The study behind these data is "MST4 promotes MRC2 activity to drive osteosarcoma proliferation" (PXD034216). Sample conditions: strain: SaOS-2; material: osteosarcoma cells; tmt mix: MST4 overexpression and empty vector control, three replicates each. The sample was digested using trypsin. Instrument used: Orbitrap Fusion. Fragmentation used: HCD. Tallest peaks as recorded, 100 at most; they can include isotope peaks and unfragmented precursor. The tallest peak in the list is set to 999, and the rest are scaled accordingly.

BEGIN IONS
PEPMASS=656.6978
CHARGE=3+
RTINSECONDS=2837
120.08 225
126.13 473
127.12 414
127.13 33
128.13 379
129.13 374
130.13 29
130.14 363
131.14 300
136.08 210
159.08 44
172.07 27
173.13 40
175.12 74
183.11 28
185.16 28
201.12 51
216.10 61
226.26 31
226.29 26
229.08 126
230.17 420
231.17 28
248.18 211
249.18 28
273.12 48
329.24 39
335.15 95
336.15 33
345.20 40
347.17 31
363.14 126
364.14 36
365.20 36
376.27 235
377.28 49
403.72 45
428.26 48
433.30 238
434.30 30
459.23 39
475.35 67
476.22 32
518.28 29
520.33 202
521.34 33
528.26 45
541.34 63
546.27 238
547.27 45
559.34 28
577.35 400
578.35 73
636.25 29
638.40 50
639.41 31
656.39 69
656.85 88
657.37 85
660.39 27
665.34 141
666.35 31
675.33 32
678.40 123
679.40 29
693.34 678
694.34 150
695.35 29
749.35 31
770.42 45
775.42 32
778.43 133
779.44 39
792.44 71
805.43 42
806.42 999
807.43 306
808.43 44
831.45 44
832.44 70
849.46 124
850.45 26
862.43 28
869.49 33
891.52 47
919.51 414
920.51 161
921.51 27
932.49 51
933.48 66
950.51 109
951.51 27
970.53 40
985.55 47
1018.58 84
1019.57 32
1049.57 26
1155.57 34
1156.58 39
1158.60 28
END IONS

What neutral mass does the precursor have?
1967.072 Da, the result of (m/z minus 1.00728) times 3.

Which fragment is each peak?
y1+	376.27
y2+	433.30
y3+	520.33
y4+	577.35
y5+	678.40
y6+	792.44
y7+	849.46
y8+	950.51
y9+	1049.57
b1+	345.20
b2+	459.23
b3+	546.27
b4+	693.34
b5+	806.42
b6+	919.51
b7+	1018.58
y4-H2O+	559.34
y5-H2O+	660.39
y6-NH3+	775.42
y7-H2O+	831.45
y7-NH3+	832.44
y8-H2O+	932.49
y8-NH3+	933.48
b3-H2O+	528.26
b4-H2O+	675.33
a3+	518.28
a4+	665.34
a5+	778.43
internal TG	159.08
internal GN	172.07
internal VT-CO	173.13
internal VT-H2O	183.11
internal VT	201.12
internal NT	216.10
internal TGN	273.12
immonium F	120.08
whole tag	230.17
reporter ion	126.13
reporter ion	127.12
reporter ion	127.13
reporter ion	128.13
reporter ion	129.13
reporter ion	130.13
reporter ion	130.14
reporter ion	131.14
whole tag 13C	231.17
y1+ 13C	377.28
y2+ 13C	434.30
y3+ 13C	521.34
b3+ 13C	547.27
y4+ 13C	578.35
a4+ 13C	666.35
y5+ 13C	679.40
b4+ 13C	694.34
b4+ 13C2	695.35
a5+ 13C	779.44
b5+ 13C	807.43
b5+ 13C2	808.43
b6+ 13C	920.51
b6+ 13C2	921.51
y8+ 13C	951.51

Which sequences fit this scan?
(tmt)-DNSFLIVTGNTGSGK(tmt)
ID confidence: 99%

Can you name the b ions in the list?
b1, b2, b3, b4, b5, b6 and b7.